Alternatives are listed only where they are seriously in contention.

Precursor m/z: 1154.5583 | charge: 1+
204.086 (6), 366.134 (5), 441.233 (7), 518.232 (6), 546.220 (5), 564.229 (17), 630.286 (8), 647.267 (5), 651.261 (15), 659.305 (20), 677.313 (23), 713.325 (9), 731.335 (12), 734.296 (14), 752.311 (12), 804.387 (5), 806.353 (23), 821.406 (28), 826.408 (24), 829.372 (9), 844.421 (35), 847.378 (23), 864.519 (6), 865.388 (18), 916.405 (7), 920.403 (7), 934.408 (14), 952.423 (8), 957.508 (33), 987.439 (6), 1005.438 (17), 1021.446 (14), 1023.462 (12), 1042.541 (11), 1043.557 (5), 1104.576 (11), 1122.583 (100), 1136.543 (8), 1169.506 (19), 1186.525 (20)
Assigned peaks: 564.23 -> int. PYSTD; 651.26 -> b6; 734.30 -> b7-H2O; 752.31 -> b7; 847.38 -> b8-H2O; 865.39 -> b8; 934.41 -> b9-H2O; 952.42 -> b9; 1023.46 -> b10; 1136.54 -> precursor-H2O
Best candidate: SPYSTDTLSAL (99%)
Elemental formula: C50H79N11O20; Calculated mass: 1153.5503 Da; Mass error: +0.6 ppm; Backbone bonds with an ion: 5 of 10; Source protein: Homeodomain-interacting protein kinase 1 (HIPK1, Q86Z02); Location: 951-961; Observed mass: 1153.551 Da

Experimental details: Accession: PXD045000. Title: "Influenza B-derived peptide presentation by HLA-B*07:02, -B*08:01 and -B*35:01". Species of origin: Homo sapiens. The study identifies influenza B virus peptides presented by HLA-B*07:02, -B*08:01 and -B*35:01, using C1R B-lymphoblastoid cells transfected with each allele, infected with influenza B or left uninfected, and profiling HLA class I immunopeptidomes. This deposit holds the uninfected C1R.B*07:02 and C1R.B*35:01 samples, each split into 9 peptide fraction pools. Experimental condition: strain: C1R.B*07:02; material: B-lymphoblastoid cells; genotype: transfected with HLA-B*07:02; treatment: uninfected; extract: HLA class I peptides immunopurified with W6/32 antibody; fraction: pool 8. The peptides went into the measurement without being digested by a protease. Run on Q Exactive.